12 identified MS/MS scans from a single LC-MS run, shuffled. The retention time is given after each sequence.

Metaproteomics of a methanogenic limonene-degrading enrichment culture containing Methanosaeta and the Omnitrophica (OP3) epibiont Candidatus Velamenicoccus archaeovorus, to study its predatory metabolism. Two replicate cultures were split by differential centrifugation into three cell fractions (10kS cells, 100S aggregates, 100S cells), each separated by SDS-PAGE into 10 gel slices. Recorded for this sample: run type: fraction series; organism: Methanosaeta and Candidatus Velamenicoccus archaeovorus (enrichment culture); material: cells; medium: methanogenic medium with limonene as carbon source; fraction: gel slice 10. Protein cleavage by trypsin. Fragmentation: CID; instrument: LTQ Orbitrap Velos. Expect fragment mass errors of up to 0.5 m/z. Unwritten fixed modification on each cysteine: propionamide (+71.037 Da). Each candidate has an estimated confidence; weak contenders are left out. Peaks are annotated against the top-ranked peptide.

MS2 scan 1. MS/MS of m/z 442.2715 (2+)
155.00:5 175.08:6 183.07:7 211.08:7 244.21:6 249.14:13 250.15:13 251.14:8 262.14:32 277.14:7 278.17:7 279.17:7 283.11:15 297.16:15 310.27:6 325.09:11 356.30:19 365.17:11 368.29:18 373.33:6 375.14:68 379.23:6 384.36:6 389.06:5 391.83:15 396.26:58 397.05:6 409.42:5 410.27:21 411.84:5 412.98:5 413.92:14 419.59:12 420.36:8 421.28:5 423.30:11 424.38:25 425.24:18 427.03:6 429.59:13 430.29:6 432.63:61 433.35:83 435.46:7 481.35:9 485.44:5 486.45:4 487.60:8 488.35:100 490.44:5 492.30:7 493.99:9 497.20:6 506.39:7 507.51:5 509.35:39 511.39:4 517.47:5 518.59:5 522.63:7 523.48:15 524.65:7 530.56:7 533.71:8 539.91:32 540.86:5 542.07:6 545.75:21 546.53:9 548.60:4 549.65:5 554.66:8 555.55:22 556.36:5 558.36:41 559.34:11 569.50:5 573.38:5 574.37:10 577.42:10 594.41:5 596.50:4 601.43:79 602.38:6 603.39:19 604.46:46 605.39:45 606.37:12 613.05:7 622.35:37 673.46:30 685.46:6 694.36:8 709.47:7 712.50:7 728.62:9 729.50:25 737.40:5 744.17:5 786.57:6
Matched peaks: 175.08 = y1 | 244.21 = y2-H2O | 262.14 = y2 | 283.11 = b3 | 368.29 = a4 | 375.14 = y3 | 379.23 = b4-NH3 | 396.26 = b4 | 413.92 = y7++ | 433.35 = precursor-H2O++ | 481.35 = a5 | 488.35 = y4 | 492.30 = b5-NH3 | 509.35 = b5 | 601.43 = y5 | 602.38 = y5 isotope | 604.46 = b6-H2O | 622.35 = b6 | 709.47 = b7 | 712.50 = y6-NH3 | 729.50 = y6
Putative peptide: GPQIILSR, 99%
Elution time: 29.8 minutes

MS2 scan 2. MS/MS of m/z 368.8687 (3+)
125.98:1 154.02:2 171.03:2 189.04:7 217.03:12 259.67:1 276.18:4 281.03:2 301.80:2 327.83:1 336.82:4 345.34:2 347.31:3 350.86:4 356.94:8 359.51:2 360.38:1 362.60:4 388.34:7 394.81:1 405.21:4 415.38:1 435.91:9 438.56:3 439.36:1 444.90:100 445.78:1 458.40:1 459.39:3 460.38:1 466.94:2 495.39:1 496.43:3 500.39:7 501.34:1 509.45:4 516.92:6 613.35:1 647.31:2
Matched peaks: 189.04 = a2 | 217.03 = b2 | 276.18 = y2 | 350.86 = b6++ | 405.21 = y3 | 435.91 = y7-H2O++ | 444.90 = y7++ | 509.45 = y8++ | 647.31 = y5
Putative peptide: SEIKELETR, 99%
Elution time: 20.9 minutes

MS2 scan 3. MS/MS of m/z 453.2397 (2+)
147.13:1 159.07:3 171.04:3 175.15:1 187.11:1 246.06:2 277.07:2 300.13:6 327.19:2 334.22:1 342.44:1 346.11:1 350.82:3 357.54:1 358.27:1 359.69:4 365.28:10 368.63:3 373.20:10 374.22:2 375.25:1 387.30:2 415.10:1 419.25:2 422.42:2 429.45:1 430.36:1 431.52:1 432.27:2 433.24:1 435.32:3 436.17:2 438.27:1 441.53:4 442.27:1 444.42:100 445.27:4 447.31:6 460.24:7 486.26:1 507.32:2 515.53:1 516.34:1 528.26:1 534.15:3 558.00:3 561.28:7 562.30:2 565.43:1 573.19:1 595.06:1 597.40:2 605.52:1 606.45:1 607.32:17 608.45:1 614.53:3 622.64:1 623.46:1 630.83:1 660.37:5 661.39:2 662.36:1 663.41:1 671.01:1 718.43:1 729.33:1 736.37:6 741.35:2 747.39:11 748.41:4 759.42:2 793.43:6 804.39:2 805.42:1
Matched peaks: 246.06 = b3 | 365.28 = y6-H2O++ | 432.27 = y3 | 444.42 = precursor-H2O++ | 561.28 = y4 | 562.30 = y4 isotope | 747.39 = y6 | 748.41 = y6 isotope | 759.42 = b7
Putative peptide: TGSVEWVK, 99%
Elution time: 26.8 minutes

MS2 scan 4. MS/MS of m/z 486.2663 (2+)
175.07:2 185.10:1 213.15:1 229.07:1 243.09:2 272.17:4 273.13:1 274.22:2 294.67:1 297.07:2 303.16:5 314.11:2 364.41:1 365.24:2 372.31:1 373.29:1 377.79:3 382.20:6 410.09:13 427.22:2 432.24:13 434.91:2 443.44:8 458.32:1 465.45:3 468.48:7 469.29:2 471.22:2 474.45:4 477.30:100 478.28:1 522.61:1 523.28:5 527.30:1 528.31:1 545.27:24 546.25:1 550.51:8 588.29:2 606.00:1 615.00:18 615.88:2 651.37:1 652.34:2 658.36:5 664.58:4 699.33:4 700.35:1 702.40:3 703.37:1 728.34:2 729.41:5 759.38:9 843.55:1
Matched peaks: 243.09 = b2 | 297.07 = b3-NH3 | 303.16 = y2 | 410.09 = b4-NH3 | 432.24 = y3 | 477.30 = precursor-H2O++ | 523.28 = b5-NH3 | 545.27 = y4 | 546.25 = y4 isotope | 652.34 = b6-NH3 | 658.36 = y5 | 729.41 = y6
Putative peptide: QNAILEQR, 99%
Elution time: 20.5 minutes

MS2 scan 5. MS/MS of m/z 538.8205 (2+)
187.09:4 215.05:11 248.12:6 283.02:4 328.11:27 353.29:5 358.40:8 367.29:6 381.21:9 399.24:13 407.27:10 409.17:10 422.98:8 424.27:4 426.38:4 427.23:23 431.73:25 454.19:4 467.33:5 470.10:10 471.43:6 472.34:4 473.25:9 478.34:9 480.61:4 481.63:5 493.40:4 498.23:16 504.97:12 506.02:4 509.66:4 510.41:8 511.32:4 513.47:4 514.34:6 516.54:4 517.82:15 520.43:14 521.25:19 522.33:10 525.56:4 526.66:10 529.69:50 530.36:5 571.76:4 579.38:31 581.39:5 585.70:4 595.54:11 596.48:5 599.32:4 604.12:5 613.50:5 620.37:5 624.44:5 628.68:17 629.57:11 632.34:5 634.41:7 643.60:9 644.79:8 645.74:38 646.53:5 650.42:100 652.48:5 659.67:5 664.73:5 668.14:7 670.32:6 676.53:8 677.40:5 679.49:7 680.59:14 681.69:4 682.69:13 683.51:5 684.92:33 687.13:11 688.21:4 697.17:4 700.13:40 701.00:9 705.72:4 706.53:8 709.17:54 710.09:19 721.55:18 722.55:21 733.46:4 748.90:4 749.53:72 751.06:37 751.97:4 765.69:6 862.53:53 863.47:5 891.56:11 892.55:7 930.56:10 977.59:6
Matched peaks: 187.09 = a2 | 215.05 = b2 | 328.11 = b3 | 399.24 = a4 | 407.27 = y3 | 409.17 = b4-H2O | 427.23 = b4 | 431.73 = y8++ | 478.34 = y4 | 498.23 = b5 | 529.69 = precursor-H2O++ | 579.38 = y5 | 581.39 = b6-H2O | 599.32 = b6 | 632.34 = y6-H2O | 650.42 = y6 | 670.32 = b7 | 749.53 = y7 | 862.53 = y8 | 863.47 = y8 isotope | 930.56 = b9 | 977.59 = y9
Putative peptide: VDIVATAFLK, 99%
Elution time: 57.4 minutes

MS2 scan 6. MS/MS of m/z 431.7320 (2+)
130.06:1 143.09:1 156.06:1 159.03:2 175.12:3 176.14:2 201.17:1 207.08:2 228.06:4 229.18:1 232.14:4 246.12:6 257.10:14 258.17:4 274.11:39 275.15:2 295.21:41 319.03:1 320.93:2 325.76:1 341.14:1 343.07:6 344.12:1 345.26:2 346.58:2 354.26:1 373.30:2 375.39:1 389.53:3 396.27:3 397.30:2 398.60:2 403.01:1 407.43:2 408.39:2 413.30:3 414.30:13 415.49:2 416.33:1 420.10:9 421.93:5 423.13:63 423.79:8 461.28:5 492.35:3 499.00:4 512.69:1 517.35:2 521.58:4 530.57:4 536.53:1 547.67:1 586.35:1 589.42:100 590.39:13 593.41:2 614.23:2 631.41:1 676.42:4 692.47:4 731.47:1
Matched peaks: 175.12 = y1 | 232.14 = y2 | 246.12 = a2 | 257.10 = b2-NH3 | 274.11 = b2 | 295.21 = y5++ | 345.26 = y3 | 423.13 = precursor-H2O++ | 492.35 = y4 | 589.42 = y5 | 590.39 = y5 isotope | 676.42 = y6
Putative peptide: WSPFIGR, 99%
Elution time: 46.3 minutes

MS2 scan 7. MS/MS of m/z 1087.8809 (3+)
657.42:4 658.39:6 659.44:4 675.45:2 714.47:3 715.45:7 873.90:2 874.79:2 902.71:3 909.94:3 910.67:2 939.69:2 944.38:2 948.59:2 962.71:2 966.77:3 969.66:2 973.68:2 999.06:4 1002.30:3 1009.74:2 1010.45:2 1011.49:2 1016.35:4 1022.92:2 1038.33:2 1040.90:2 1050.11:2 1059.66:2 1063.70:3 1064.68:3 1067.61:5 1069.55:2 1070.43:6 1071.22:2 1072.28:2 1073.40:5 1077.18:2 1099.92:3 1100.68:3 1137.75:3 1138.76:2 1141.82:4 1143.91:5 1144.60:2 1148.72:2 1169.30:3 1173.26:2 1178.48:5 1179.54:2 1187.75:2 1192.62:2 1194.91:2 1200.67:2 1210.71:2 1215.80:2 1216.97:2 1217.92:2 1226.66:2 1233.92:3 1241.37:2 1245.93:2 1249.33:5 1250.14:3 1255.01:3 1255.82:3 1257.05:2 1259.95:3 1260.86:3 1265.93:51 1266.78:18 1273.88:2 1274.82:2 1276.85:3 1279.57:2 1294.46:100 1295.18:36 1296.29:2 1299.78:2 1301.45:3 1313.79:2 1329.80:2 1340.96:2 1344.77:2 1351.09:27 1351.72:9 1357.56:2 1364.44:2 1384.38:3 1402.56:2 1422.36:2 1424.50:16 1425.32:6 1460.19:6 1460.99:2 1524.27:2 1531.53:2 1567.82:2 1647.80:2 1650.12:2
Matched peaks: 657.42 = b7-H2O | 658.39 = b7-NH3 | 675.45 = b7 | 714.47 = b8-H2O | 715.45 = b8-NH3 | 966.77 = y19++ | 1002.30 = y20++ | 1063.70 = b11 | 1064.68 = b11 isotope | 1192.62 = y12 | 1265.93 = y25++ | 1294.46 = y26++ | 1351.09 = y27++ or b27++ | 1424.50 = y28++
Putative peptide: NTGAAFLGPFSPVALGDYYAGPSHVLPTAGSAR, 99%
Elution time: 74.1 minutes

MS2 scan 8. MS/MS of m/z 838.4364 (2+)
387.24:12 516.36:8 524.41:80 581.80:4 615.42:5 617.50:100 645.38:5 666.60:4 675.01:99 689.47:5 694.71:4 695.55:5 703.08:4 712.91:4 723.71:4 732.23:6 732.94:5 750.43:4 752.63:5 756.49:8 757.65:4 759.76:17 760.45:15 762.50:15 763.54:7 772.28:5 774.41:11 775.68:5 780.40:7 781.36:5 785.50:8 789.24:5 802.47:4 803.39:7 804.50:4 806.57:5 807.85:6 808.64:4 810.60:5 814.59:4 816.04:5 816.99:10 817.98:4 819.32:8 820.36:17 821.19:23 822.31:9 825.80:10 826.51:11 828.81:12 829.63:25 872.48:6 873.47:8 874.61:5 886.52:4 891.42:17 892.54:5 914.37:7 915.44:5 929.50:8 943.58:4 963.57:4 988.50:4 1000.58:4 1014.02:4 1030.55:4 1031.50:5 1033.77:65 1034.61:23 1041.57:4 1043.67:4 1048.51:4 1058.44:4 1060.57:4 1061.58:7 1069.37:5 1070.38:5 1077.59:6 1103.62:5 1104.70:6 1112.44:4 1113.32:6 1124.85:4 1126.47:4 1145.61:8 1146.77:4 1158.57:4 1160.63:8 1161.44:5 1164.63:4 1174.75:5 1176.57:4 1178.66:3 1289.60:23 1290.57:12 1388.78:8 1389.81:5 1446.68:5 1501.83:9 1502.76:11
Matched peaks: 387.24 = y3 | 516.36 = y4 | 524.41 = y8++ | 615.42 = y5 | 617.50 = y10++ | 675.01 = y11++ | 762.50 = y6 | 763.54 = y6 isotope | 785.50 = b7 | 829.63 = precursor-H2O++ | 873.47 = y7-H2O | 874.61 = y7-H2O isotope | 891.42 = y7 | 892.54 = y7 isotope | 914.37 = b8 | 915.44 = b8 isotope | 1030.55 = y8-NH3 | 1061.58 = b9 | 1145.61 = y9-NH3 | 1146.77 = y9-NH3 isotope | 1160.63 = b10 | 1161.44 = b10 isotope | 1289.60 = b11 | 1290.57 = b11 isotope | 1388.78 = b12 | 1389.81 = b12 isotope | 1446.68 = y12-NH3 | 1501.83 = b13
Putative peptide: VLDDADREFVEVLR, 99%
Elution time: 57.8 minutes

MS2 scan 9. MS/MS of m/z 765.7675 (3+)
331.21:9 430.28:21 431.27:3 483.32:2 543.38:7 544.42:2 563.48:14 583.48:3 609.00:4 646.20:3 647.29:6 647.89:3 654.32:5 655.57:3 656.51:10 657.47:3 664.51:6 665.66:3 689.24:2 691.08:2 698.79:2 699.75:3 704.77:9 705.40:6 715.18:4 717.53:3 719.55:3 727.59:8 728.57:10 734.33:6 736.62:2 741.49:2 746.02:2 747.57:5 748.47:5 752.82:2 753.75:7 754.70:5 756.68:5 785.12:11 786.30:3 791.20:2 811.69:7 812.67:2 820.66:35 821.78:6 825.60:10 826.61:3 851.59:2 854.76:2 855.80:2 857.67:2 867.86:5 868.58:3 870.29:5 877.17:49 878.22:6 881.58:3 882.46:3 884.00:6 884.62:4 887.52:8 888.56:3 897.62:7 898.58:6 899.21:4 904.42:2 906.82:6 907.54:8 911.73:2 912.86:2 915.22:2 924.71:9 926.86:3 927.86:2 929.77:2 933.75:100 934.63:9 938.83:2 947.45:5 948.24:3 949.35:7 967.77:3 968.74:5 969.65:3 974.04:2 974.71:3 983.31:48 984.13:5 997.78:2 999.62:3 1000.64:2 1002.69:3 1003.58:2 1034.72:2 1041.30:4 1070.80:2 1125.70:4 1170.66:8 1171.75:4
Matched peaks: 331.21 = y3 | 430.28 = y4 | 431.27 = y4 isotope | 543.38 = y5 | 544.42 = y5 isotope | 656.51 = y6 | 657.47 = y6 isotope | 727.59 = y7 | 728.57 = b17++ | 785.12 = b18++ | 820.66 = b19++ | 877.17 = b20++ | 897.62 = y9 | 924.71 = b21-H2O++ | 933.75 = b21++ | 968.74 = y10 | 969.65 = y10 isotope | 983.31 = b22++ | 999.62 = b12 | 1170.66 = a14
Putative peptide: TIALTGGTGGGLAQEAGLALIVPSK, 99%
Elution time: 69.0 minutes

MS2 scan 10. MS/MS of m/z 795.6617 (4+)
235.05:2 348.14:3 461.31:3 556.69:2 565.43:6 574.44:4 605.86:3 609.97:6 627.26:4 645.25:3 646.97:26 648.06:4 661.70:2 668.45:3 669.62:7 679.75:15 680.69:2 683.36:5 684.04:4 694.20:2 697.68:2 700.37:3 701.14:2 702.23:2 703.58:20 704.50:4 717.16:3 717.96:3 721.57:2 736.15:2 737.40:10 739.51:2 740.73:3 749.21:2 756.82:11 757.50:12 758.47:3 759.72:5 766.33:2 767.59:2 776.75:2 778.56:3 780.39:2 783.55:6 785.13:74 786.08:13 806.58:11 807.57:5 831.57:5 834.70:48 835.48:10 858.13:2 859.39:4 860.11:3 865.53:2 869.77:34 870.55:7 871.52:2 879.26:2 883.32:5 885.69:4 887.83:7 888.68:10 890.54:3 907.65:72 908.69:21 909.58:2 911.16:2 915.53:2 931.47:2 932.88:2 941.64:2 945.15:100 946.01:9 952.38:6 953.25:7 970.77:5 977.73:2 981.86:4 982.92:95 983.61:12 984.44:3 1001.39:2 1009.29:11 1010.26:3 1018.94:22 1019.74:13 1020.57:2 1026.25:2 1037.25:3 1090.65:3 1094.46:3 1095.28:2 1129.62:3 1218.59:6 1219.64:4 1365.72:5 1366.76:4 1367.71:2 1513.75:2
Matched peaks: 235.05 = b2 | 348.14 = b3 | 461.31 = b4 | 646.97 = y11++ | 703.58 = y12++ | 756.82 = b13++ | 785.13 = y13++ | 806.58 = b14++ | 834.70 = y14++ | 869.77 = y22+++ | 982.92 = y25+++ | 1090.65 = b10 | 1218.59 = b11 | 1219.64 = b11 isotope | 1365.72 = b12 | 1366.76 = b12 isotope
Putative peptide: AYILLDQSADKFFVYLYPQNESADLKK, 98%
Elution time: 74.2 minutes

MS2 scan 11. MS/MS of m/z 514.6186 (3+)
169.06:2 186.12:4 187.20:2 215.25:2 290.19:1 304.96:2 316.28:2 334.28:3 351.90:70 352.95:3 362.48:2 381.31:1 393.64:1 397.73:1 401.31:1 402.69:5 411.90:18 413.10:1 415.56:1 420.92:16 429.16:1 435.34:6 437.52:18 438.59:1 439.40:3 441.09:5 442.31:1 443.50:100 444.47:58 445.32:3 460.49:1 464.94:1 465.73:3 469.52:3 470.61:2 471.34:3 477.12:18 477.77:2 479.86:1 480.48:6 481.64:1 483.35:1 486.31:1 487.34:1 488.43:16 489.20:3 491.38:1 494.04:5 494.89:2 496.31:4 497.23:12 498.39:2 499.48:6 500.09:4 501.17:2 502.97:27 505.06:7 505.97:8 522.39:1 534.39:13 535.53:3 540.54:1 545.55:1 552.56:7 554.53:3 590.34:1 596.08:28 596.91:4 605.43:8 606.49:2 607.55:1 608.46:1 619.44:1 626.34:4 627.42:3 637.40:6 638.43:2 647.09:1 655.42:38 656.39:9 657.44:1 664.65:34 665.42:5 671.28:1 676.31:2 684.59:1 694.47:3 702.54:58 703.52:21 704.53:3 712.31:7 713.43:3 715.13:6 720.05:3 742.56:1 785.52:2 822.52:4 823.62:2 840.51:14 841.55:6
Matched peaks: 215.25 = b2 | 334.28 = b3-H2O | 351.90 = y6++ | 411.90 = b8-H2O++ | 420.92 = b8++ | 435.34 = y3 | 439.40 = b4 | 443.50 = y12+++ | 477.12 = y13+++ | 534.39 = y4 | 535.53 = y4 isotope | 552.56 = y10++ | 554.53 = b11++ | 596.08 = y11++ | 605.43 = y5 | 606.49 = y5 isotope | 637.40 = b6-H2O | 638.43 = b6-H2O isotope | 655.42 = b6 | 656.39 = b6 isotope | 664.65 = y12++ | 702.54 = y6 | 703.52 = y6 isotope | 712.31 = b7 | 713.43 = b7 isotope | 715.13 = y13++ | 822.52 = b8-H2O | 823.62 = b8-H2O isotope | 840.51 = b8 | 841.55 = b8 isotope
Putative peptide: LTHSTDGKPAVFIR, 99%
Elution time: 23.6 minutes

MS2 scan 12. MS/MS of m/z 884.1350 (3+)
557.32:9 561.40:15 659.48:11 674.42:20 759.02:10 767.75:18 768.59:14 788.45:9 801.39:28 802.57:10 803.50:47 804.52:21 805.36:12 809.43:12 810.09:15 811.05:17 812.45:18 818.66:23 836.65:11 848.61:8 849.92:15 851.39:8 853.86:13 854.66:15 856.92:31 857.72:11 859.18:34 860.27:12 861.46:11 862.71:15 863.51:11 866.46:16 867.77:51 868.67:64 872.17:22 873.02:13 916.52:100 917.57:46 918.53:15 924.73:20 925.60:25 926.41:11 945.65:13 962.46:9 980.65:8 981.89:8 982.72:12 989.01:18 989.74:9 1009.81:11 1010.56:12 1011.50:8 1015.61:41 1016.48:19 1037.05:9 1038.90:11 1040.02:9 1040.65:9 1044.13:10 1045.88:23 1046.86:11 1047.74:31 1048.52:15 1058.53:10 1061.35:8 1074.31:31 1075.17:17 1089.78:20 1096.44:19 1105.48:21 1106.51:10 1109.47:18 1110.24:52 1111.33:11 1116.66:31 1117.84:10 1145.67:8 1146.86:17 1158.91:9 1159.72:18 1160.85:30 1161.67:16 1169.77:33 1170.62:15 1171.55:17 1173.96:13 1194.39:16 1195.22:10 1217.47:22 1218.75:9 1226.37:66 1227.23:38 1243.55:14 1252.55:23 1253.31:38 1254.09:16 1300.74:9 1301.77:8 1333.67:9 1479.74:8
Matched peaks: 557.32 = b5 | 561.40 = y5 | 674.42 = y6 | 801.39 = b7 | 802.57 = b7 isotope | 803.50 = y7 | 804.52 = y7 isotope | 818.66 = b14++ | 867.77 = b15++ | 916.52 = y8 | 917.57 = y8 isotope | 924.73 = b16++ | 925.60 = y16++ | 989.01 = b17++ | 1015.61 = y9 | 1016.48 = y9 isotope | 1047.74 = y18++ | 1058.53 = b9 | 1116.66 = y10 | 1117.84 = y10 isotope | 1146.86 = b20++ | 1169.77 = y20++ | 1171.55 = b10 | 1226.37 = y21++ | 1252.55 = b22++ | 1300.74 = b11 | 1301.77 = b11 isotope | 1479.74 = y13
Putative peptide: AKIEDMIKEIESM(ox)TVLELSDLVK, 99%
Elution time: 76.5 minutes